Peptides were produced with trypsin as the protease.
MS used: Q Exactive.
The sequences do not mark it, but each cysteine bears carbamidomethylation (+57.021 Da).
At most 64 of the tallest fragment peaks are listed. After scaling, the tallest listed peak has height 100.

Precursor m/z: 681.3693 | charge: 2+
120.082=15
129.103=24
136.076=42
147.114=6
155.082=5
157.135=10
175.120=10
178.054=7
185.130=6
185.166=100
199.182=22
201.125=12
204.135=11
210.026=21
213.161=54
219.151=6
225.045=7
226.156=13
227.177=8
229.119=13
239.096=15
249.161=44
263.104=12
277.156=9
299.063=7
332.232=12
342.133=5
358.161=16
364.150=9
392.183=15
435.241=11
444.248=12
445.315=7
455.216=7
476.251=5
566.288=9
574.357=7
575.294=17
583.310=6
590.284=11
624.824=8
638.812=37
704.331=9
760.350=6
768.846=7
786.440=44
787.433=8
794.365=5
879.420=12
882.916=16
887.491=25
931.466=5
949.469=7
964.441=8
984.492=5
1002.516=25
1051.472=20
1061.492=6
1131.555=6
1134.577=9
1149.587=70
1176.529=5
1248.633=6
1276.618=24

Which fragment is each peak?
147.114: y1 +K
204.135: y2 +G
332.232: y3 +K
445.315: y4 +L
574.357: y5 +E
786.440: y7 +PD
887.491: y8 +T
444.248: y8²⁺
1002.516: y9 +D
1149.587: y10 +F
575.294: y10²⁺
624.824: y11²⁺ +V
213.161: b2 +IV
129.103: y1-H2O
435.241: y8-H2O²⁺
566.288: y10-H2O²⁺
185.166: a2
263.104: internal FD
342.133: internal PDE
358.161: internal DEL
364.150: internal FDT
455.216: internal PDEL
583.310: internal PDELK
120.082: Imm-F

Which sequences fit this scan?
IVFDTPDELKGK
How sure: 99%

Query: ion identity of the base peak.
The identity of the m/z 185.166 peak is a2: the first 2 residues (IV), charge 1+, minus CO.

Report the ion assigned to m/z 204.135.
m/z 204.135 = y2; the last 2 residues (GK), charge 1+.